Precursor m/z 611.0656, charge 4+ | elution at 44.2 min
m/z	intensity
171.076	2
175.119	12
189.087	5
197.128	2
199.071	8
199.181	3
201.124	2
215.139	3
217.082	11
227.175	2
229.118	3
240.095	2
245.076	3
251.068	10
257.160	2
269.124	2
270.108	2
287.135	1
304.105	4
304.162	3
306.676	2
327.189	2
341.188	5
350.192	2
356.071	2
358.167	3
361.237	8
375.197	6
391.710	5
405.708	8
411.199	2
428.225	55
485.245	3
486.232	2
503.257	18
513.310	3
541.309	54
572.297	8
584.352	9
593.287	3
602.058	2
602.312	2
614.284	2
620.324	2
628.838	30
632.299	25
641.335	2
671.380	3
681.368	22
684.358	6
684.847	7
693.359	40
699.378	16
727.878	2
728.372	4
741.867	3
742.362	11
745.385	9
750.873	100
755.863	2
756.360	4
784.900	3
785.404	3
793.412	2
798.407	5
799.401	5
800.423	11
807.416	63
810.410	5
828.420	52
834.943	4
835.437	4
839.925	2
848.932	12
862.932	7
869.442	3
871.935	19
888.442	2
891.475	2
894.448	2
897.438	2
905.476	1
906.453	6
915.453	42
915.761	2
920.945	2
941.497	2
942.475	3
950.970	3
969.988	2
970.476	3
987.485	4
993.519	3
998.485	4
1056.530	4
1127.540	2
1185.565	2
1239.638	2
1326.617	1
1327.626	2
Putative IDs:
- RVGDIASELDELRNQLEQAER	99%
PTMs: none
Chemical formula: C100H169N33O38
Backbone bonds with an ion: 17 of 20
From protein: Myosin motor domain-containing protein (pdam_00004233, A0A3M6UH47)
Protein positions: 1663-1683
Precursor neutral mass: 2440.233 Da
Ions assigned: y1 at 175.12, internal SE-CO at 189.09, internal SE-H2O at 199.07, internal DI-CO at 201.12, internal SE at 217.08, internal DI at 229.12, internal DE at 245.08, y2-NH3 at 287.14, y2 at 304.16, b6++ at 306.68, b7-H2O++ at 341.19, b7++ at 350.19, y3 at 375.20, b8-H2O++ at 405.71, b4-NH3 at 411.20, b4 at 428.23, y4-H2O at 485.25, y4-NH3 at 486.23, y4 at 503.26, a5 at 513.31, b5 at 541.31, y9++ at 572.30, b11++ at 593.29, y5-H2O at 614.28, y10-NH3++ at 620.32, y10++ at 628.84, y5 at 632.30, a7 at 671.38, b7-H2O at 681.37, y11-H2O++ at 684.36, y11-NH3++ at 684.85, y11++ at 693.36, b7 at 699.38, b13++ at 727.88, y12-H2O++ at 741.87, y12-NH3++ at 742.36, y6 at 745.39, y12++ at 750.87, b14++ at 784.90, b14++ isotope at 785.40, y13-H2O++ at 798.41, a8 at 800.42, y13++ at 807.42, b8-H2O at 810.41, b8 at 828.42, b15-H2O++ at 839.93, b15++ at 848.93, y14-H2O++ at 862.93, y14++ at 871.94, b16++ at 905.48, y15-H2O++ at 906.45, y15++ at 915.45, b9 at 941.50, y16++ at 950.97, b17++ at 969.99, y8 at 987.49, b10 at 1056.53, b11 at 1185.57, y10-NH3 at 1239.64

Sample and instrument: Sample species: Pocillopora acuta. Cleaved with trypsin. Spectra were acquired by HCD fragmentation; the instrument was Q Exactive HF.